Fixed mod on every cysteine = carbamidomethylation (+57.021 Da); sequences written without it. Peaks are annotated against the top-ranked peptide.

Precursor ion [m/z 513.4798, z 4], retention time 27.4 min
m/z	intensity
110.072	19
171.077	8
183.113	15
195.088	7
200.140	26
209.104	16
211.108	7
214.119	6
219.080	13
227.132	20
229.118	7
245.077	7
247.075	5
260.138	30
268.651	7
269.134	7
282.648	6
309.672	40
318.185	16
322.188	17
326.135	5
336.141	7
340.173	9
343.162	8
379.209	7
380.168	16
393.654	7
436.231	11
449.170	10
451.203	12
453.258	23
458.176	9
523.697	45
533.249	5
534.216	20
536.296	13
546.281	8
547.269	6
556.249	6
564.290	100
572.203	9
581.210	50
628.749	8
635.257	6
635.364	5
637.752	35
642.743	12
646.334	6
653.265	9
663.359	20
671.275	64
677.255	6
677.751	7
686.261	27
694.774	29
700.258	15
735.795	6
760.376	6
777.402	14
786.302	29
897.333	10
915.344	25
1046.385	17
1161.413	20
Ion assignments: 110.072 (imm H), 195.088 (internal HG), 209.104 (internal AH), 214.119 (internal VN), 219.080 (internal DM-CO), 229.118 (internal LD), 245.077 (y2-H2O), 247.075 (internal DM), 282.648 (b6++), 322.188 (b3), 336.141 (y5++), 343.162 (internal NLD), 379.209 (b4), 380.168 (internal HGGQ), 393.654 (y6++), 436.231 (b5), 449.170 (y7-H2O++), 458.176 (y7++), 523.697 (y8++), 534.216 (y4), 536.296 (a6), 546.281 (b6-H2O), 564.290 (b6), 572.203 (y9-H2O++), 581.210 (y9++), 628.749 (y10-H2O++), 635.364 (a7), 637.752 (y10++), 646.334 (b7-NH3), 653.265 (y5-H2O), 663.359 (b7), 671.275 (y5), 686.261 (y11-NH3++), 694.774 (y11++), 735.795 (y12-NH3++), 760.376 (b8-NH3), 777.402 (b8), 786.302 (y6), 897.333 (y7-H2O), 915.344 (y7), 1046.385 (y8), 1161.413 (y9)
Possible identities:
#1 LAHGGQVNLDMEDHRDED, probability 99%
Chemical formula: C82H127N27O33S
Calculated monoisotopic mass: 2049.8810 Da
Share of listed intensity explained: 72%
Cleavages seen: 12 of 17
Species: Homo sapiens
Measured neutral mass: 2049.890 Da
Order not fixed by the main ion series: L1-H3, R15-D18

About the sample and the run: Sample origin: Homo sapiens. Fragmentation: HCD.